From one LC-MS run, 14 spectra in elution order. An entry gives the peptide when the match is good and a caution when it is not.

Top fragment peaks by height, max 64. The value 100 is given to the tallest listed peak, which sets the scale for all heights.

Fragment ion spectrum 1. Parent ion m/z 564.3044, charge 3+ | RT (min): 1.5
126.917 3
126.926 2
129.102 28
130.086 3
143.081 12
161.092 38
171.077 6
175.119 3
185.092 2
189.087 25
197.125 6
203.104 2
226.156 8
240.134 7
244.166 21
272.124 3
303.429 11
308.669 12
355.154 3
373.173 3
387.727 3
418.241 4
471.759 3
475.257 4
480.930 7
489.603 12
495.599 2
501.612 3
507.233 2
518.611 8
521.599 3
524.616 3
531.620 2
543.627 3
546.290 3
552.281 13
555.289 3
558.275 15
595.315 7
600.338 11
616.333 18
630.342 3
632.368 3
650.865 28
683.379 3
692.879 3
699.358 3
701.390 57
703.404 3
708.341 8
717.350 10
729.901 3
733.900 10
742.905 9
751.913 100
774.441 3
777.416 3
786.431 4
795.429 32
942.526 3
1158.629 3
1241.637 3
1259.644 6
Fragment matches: 129.102 y1-H2O | 130.086 y1-NH3 | 161.092 a2 | 171.077 b2-H2O | 185.092 internal-PS | 189.087 b2 | 203.104 internal-TT | 226.156 y2-H2O | 244.166 y2 | 272.124 b3-H2O | 308.669 y6++ | 373.173 b4-H2O | 501.612 y14+++ | 600.338 y11++ | 616.333 y6 | 650.865 y12++ | 692.879 y13-NH3++ | 701.390 y13++ | 742.905 y14-H2O++ | 751.913 y14++ | 786.431 y15-H2O++ | 795.429 y15++ | 942.526 y9
Top candidate: TSTTTTRPTKPSSTPK (confidence 99%)

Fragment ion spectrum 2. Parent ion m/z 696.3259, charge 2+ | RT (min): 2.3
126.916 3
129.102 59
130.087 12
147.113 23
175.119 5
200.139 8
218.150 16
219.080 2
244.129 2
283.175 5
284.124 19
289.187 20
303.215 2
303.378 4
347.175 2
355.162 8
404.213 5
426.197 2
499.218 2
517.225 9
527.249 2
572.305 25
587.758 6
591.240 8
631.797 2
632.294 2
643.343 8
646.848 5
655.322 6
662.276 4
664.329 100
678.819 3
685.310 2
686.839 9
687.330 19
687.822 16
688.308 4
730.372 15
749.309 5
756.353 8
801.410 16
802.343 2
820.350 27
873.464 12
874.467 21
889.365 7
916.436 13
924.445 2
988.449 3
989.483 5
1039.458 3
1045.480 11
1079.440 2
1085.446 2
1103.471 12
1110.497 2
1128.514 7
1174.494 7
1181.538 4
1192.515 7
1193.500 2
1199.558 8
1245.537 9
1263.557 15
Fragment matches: 129.102 y1-H2O | 130.087 y1-NH3 | 147.113 y1 | 200.139 b2 | 218.150 y2 | 219.080 internal-AM[+15.9949] | 283.175 b3-CH4SO | 284.124 internal-PAD | 289.187 y3 | 347.175 b3 | 355.162 internal-APAD | 404.213 y4 | 426.197 internal-PADAA | 527.249 b5-CH4SO | 572.305 y6 | 587.758 b12++ | 591.240 b5 | 643.343 y7 | 662.276 b6 | 664.329 precursor-CH4SO++ | 687.330 precursor-H2O++ | 687.822 precursor-NH3++ | 730.372 y8 | 749.309 b7 | 756.353 b8-CH4SO | 801.410 y9 | 802.343 b8-H2O | 820.350 b8 | 916.436 y10 | 924.445 b10-CH4SO | 988.449 b10 | 1045.480 y11 | 1085.446 b11-H2O | 1103.471 b11 | 1128.514 y12-CH4SO | 1174.494 b12 | 1181.538 b13-CH4SO | 1192.515 y12 | 1199.558 y13-CH4SO | 1245.537 b13 | 1263.557 y13
Top candidate: KAM[+15.9949]EDASAPADAAK (confidence 99%)

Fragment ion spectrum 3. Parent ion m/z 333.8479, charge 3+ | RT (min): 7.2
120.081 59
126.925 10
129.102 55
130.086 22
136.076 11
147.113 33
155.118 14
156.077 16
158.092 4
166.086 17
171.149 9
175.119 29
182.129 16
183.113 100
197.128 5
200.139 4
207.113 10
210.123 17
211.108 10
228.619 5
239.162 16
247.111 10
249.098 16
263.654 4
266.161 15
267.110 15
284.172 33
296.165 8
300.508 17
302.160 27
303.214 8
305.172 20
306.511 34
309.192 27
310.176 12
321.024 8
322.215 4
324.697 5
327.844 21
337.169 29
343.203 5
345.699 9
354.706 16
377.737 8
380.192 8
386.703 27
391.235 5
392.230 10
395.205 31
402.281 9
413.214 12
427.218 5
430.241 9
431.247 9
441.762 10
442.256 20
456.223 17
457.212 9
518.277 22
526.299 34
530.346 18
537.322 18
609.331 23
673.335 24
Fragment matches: 129.102 y1-H2O | 130.086 y1-NH3 | 147.113 y1 | 200.139 a2 | 207.113 y3++ | 210.123 b2-H2O | 211.108 b2-NH3 | 263.654 y4++ | 266.161 y2-H2O | 284.172 y2 | 305.172 y5-CH4SO++ | 309.192 b3-H2O | 310.176 b3-NH3 | 327.844 precursor-H2O+++ | 337.169 y5++ | 354.706 y6-CH4SO++ | 380.192 internal-LEH | 386.703 y6++ | 395.205 y3-H2O | 413.214 y3 | 427.218 b7++ | 456.223 b4-H2O | 457.212 b4-NH3 | 526.299 y4 | 673.335 y5
Top candidate: QVVM[+15.9949]LEHK (confidence 99%)

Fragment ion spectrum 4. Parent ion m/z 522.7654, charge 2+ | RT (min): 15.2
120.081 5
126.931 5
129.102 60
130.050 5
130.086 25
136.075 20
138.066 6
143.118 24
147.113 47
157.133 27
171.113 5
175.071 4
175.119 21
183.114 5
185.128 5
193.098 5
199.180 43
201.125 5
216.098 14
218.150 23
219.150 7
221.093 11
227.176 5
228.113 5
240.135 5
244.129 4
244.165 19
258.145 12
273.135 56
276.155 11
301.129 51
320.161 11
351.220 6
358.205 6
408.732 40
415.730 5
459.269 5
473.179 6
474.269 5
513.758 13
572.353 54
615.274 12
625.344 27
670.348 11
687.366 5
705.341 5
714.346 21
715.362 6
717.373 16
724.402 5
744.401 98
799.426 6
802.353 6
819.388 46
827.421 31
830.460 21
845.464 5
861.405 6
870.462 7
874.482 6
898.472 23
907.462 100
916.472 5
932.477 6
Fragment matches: 136.075 Y immonium | 175.119 y1 | 273.135 a2 | 301.129 b2 | 459.269 y4 | 473.179 b4 | 513.758 precursor-H2O++ | 572.353 y5 | 670.348 y6-NH3 | 744.401 y7 | 907.462 y8
Top candidate: HYGDLGNIR (confidence 99%)

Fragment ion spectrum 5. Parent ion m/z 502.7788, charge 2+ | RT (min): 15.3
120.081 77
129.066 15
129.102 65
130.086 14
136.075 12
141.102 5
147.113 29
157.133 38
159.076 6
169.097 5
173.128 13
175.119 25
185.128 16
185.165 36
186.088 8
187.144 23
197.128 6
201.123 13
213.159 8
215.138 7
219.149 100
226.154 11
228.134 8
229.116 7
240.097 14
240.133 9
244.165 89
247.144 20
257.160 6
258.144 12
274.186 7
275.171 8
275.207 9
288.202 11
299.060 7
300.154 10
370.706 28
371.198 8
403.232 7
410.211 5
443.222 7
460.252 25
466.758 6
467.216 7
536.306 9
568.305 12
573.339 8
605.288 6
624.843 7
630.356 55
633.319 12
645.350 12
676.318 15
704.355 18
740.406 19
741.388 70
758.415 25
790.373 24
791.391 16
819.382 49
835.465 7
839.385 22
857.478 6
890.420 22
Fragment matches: 120.081 F immonium | 129.102 y1-H2O | 130.086 y1-NH3 | 147.113 y1 | 219.149 a2 | 228.134 internal-GLG | 247.144 b2 | 257.160 y2-H2O | 258.144 y2-NH3 | 275.171 y2 | 371.198 y7-NH3++ | 403.232 y3 | 443.222 y4-NH3 | 460.252 y4 | 573.339 y5 | 630.356 y6 | 741.388 y7-NH3 | 758.415 y7 | 857.478 y8
Top candidate: FVQGLGQQK (confidence 99%)

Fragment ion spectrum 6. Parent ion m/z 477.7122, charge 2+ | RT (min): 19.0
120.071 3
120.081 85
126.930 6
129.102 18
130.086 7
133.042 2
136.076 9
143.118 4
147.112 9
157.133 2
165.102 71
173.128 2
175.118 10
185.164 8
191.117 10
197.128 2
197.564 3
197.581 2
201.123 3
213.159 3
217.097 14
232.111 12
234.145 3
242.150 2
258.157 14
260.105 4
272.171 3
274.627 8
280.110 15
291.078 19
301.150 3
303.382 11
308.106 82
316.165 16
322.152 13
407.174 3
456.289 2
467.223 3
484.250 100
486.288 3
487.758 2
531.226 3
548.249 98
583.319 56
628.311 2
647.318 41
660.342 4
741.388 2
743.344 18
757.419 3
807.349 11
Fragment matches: 120.081 F immonium | 133.042 C(cam) immonium | 175.118 y1 | 197.128 internal-VP | 232.111 internal-C[+57.0215]V-CO | 258.157 y2-CH4SO | 260.105 internal-C[+57.0215]V | 274.627 y4++ | 280.110 a2 | 308.106 b2 | 322.152 y2 | 407.174 b3 | 484.250 y4-CH4SO | 531.226 y4-NH3 | 548.249 y4 | 583.319 y5-CH4SO | 647.318 y5 | 743.344 y6-CH4SO | 807.349 y6
Top candidate: FC[+57.0215]VPEM[+15.9949]R (confidence 99%)

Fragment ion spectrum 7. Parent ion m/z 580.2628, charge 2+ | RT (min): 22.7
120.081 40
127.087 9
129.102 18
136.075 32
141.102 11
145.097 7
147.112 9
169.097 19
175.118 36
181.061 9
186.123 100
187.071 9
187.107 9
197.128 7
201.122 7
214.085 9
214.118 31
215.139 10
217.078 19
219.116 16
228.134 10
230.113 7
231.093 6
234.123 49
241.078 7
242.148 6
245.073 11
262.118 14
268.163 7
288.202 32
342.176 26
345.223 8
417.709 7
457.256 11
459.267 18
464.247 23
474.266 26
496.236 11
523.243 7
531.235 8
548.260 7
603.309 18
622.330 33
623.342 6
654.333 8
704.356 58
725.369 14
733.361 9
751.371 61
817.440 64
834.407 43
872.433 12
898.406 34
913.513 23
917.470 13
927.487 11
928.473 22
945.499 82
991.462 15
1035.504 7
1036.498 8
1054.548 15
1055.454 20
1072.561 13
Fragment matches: 120.081 F immonium | 136.075 Y immonium | 175.118 y1 | 234.123 a2 | 262.118 b2 | 288.202 y2 | 345.223 y3 | 459.267 y4 | 523.243 y8++ | 548.260 precursor-CH4SO++ | 622.330 y5 | 733.361 y6-H2O | 751.371 y6 | 834.407 y7-CH4SO | 898.406 y7
Top candidate: NFM[+15.9949]EYNGLR (confidence 99%)

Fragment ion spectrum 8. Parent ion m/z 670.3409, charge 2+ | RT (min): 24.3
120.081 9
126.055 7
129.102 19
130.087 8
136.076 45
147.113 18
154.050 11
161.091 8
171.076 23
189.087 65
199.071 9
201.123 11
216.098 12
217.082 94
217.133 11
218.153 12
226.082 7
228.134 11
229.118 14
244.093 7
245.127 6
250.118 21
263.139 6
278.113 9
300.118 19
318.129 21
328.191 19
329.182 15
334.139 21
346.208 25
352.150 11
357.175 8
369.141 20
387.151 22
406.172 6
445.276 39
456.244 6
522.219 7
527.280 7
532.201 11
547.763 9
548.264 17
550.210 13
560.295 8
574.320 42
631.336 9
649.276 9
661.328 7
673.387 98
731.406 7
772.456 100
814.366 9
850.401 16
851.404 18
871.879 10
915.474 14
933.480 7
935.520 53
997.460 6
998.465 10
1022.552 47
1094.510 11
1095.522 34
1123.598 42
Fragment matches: 129.102 y1-H2O | 130.087 y1-NH3 | 136.076 Y immonium | 147.113 y1 | 189.087 a2 | 199.071 b2-H2O | 201.123 y2-NH3 | 217.082 b2 | 218.153 y2 | 228.134 internal-VQ | 229.118 internal-VE | 263.139 internal-YV | 300.118 b3-H2O | 318.129 b3 | 328.191 y6-H2O++ | 329.182 y3-NH3 | 334.139 internal-TSY-H2O | 346.208 y3 | 352.150 internal-TSY | 357.175 internal-EVQ | 387.151 b4-H2O | 445.276 y4 | 456.244 internal-VEVQ | 550.210 b5-H2O | 574.320 y5 | 649.276 b6-H2O | 661.328 precursor-H2O++ | 673.387 y6 | 772.456 y7 | 935.520 y8 | 1022.552 y9 | 1123.598 y10
Top candidate: SETSYVVEVQAK (confidence 99%)

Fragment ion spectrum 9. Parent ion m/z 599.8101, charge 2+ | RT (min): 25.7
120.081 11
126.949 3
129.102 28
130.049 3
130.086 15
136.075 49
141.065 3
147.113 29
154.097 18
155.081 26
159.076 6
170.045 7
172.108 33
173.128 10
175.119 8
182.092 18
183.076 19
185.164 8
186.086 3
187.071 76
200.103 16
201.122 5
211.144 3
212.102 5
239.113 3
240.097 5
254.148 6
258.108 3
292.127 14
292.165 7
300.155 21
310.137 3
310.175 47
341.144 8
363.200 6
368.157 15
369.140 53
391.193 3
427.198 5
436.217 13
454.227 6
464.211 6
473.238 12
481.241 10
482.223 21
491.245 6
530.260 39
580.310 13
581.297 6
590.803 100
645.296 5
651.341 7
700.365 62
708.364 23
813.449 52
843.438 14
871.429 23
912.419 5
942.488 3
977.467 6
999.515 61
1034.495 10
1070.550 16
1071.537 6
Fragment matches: 129.102 y1-H2O | 130.086 y1-NH3 | 136.075 Y immonium | 147.113 y1 | 159.076 internal-GE-CO | 172.108 a2 | 182.092 b2-H2O | 183.076 b2-NH3 | 187.071 internal-GE | 200.103 b2 | 239.113 b3-H2O | 240.097 b3-NH3 | 258.108 internal-AGE | 292.127 internal-AGY | 292.165 y2-H2O | 300.155 internal-GEL | 310.175 y2 | 368.157 b4-H2O | 369.140 b4-NH3 | 473.238 y3 | 481.241 b5-H2O | 482.223 b5-NH3 | 530.260 y4 | 580.310 b6-H2O | 581.297 b6-NH3 | 590.803 precursor-H2O++ | 651.341 b7-H2O | 700.365 y6 | 708.364 b8-H2O | 813.449 y7 | 871.429 b9-H2O | 942.488 y8 | 999.515 y9 | 1034.495 b10-H2O | 1070.550 y10
Top candidate: QAGELVAGYYK (confidence 99%)

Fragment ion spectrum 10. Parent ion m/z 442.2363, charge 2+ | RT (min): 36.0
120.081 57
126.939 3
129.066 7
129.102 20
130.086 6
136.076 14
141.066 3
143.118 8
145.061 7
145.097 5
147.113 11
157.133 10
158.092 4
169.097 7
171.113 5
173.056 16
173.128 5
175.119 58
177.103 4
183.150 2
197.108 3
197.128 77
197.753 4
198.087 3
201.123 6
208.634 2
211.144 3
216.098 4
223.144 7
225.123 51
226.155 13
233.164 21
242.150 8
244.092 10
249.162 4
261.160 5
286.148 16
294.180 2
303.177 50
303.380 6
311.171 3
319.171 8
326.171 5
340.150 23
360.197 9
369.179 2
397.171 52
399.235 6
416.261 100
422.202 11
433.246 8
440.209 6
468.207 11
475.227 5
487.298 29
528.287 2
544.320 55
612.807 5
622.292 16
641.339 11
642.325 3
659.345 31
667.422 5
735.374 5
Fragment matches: 129.066 internal-GA | 145.061 internal-DG-CO | 158.092 y1-NH3 | 173.056 internal-DG | 175.119 y1 | 197.128 a2 | 225.123 b2 | 242.150 internal-LQ | 244.092 internal-DGA | 286.148 y2-NH3 | 303.177 y2 | 340.150 b3 | 369.179 a4 | 397.171 b4 | 399.235 y3-NH3 | 416.261 y3 | 468.207 b5 | 487.298 y4 | 544.320 y5 | 641.339 y6-H2O | 642.325 y6-NH3 | 659.345 y6
Top candidate: [-17.0265]-QLDGALQR (confidence 99%)

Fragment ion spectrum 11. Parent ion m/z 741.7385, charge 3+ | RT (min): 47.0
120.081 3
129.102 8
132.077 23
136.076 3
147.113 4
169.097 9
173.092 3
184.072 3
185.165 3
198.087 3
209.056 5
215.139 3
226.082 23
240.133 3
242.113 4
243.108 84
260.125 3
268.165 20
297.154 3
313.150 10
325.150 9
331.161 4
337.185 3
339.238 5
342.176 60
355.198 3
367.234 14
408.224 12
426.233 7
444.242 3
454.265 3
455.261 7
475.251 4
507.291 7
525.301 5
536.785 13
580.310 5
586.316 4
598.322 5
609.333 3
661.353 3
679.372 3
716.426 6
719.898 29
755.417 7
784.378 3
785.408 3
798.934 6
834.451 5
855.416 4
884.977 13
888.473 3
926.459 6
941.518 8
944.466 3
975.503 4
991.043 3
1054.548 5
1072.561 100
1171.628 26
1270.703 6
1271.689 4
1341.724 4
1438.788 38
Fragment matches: 129.102 y1-H2O | 147.113 y1 | 169.097 internal-AP | 173.092 internal-TA | 215.139 internal-IT | 226.082 b2-NH3 | 240.133 internal-APA | 242.113 internal-PSG | 243.108 b2 | 260.125 internal-TAS | 268.165 internal-PAV | 325.150 b3-NH3 | 331.161 internal-TASA | 342.176 b3 | 367.234 internal-PAVV | 455.261 b4 | 475.251 y5 | 536.785 y11++ | 586.316 y12++ | 598.322 internal-PSGDKI | 609.333 b6-H2O | 716.426 y7 | 719.898 y15++ | 755.417 y16++ | 785.408 b8 | 798.934 y17++ | 834.451 y18++ | 884.977 y19++ | 888.473 y9 | 941.518 y20++ | 975.503 y10 | 991.043 y21++ | 1054.548 y11-H2O | 1072.561 y11 | 1171.628 y12 | 1270.703 y13 | 1341.724 y14 | 1438.788 y15
Top candidate: NQVITASAPAVVPSGDKIGEAAK (confidence 99%)

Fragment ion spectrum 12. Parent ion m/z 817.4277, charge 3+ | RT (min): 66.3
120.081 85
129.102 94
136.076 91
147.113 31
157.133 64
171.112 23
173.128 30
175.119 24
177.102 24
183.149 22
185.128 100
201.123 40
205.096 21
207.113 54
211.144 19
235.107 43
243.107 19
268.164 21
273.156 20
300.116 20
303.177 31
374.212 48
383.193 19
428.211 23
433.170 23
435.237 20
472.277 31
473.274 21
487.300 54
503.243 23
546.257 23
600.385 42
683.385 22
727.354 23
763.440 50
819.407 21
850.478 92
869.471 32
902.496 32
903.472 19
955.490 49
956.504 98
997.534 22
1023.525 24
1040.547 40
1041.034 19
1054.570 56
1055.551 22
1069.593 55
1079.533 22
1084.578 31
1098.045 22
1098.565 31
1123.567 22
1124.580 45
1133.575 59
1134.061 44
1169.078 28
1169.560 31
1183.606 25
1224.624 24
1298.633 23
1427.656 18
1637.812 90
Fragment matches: 120.081 F immonium | 136.076 Y immonium | 157.133 a2 | 171.112 internal-GL | 173.128 internal-LS-CO | 175.119 y1 | 177.102 internal-GF-CO | 183.149 internal-PL-CO | 185.128 b2 | 201.123 internal-LS | 205.096 internal-GF | 207.113 internal-FS-CO | 211.144 internal-PL | 235.107 internal-FS | 273.156 internal-SGK | 303.177 y3 | 374.212 y4 | 428.211 b5 | 487.300 y5 | 600.385 y6 | 727.354 b15++ | 763.440 y7 | 819.407 y15++ | 850.478 y8 | 903.472 y17-NH3++ | 955.490 y18++ | 997.534 y9 | 1040.547 y20++ | 1054.570 y10 | 1098.045 y21++ | 1124.580 y22-H2O++ | 1133.575 y22++ | 1169.078 y23++ | 1183.606 y11 | 1298.633 y12 | 1427.656 y13 | 1637.812 y15
Top candidate: IAADGLSGKPLEDEGFSYLLAGAR (confidence 99%)

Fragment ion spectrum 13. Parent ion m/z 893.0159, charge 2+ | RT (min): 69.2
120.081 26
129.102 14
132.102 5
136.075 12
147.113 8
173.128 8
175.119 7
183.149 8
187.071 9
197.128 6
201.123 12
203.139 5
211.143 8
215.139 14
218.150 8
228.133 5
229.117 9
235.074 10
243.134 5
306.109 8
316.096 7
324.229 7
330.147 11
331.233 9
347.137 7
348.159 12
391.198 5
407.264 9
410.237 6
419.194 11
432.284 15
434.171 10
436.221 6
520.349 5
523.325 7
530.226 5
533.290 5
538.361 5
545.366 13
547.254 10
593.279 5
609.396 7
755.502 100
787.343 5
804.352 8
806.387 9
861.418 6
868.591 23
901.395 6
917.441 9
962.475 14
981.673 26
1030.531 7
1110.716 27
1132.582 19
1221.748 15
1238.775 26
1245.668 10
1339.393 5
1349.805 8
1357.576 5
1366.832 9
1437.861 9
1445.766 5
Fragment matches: 129.102 y1-H2O | 147.113 y1 | 173.128 a2 | 183.149 internal-IP-CO | 197.128 internal-LT-H2O | 201.123 b2 | 211.143 internal-IP | 215.139 internal-LT | 218.150 y2 | 235.074 internal-SM[+15.9949] | 243.134 internal-EL | 306.109 internal-SM[+15.9949]A | 324.229 internal-LIP | 330.147 b3-H2O | 331.233 y3 | 347.137 internal-M[+15.9949]AQ | 348.159 b3 | 391.198 a4 | 419.194 b4 | 432.284 y4 | 434.171 internal-SM[+15.9949]AQ | 530.226 b5-NH3 | 538.361 internal-PILTL | 545.366 y5 | 547.254 b5 | 609.396 internal-PILTLA | 755.502 y7 | 804.352 b7 | 868.591 y8 | 917.441 b8 | 981.673 y9 | 1030.531 b9 | 1110.716 y10 | 1221.748 y11-NH3 | 1238.775 y11 | 1349.805 y12-NH3 | 1366.832 y12 | 1437.861 y13
Top candidate: ISM[+15.9949]AQQELIPILTLAK (confidence 50%); else ISM[+15.9949]AQQELIPILTIAK (confidence 50%)

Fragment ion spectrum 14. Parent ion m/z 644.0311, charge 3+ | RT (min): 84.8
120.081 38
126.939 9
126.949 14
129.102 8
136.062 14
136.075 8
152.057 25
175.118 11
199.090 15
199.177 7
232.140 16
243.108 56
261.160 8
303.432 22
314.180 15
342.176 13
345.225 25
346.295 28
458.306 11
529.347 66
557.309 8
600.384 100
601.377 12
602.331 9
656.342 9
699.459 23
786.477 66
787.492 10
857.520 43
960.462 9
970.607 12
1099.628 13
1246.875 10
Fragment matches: 120.081 F immonium | 175.118 y1 | 232.140 y2 | 243.108 b3 | 261.160 internal-FL | 314.180 a4 | 342.176 b4 | 345.225 y3 | 458.306 y4 | 529.347 y5 | 600.384 y6 | 602.331 b6 | 656.342 b7-NH3 | 699.459 y7 | 786.477 y8 | 857.520 y9 | 960.462 b10 | 970.607 y10 | 1099.628 y11
Top candidate: GANVFLASAELASVAAILGR (confidence 99%)

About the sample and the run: Enzyme used for proteolysis: trypsin. Ions fragmented via HCD.